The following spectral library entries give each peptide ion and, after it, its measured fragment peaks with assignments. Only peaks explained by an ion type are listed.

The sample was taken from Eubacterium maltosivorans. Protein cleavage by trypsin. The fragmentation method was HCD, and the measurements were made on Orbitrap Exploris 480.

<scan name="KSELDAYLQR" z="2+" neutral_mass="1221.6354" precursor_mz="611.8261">
<mz>101.107 603.314 650.364 765.389 878.476 1007.517 1094.551</mz>
<abundance>14 14 52 46 24 40 100</abundance>
<ion>"a1" "precursor-NH3²⁺" "y5" "y6" "y7" "y8" "y9"</ion>
</scan>
Reliability: very high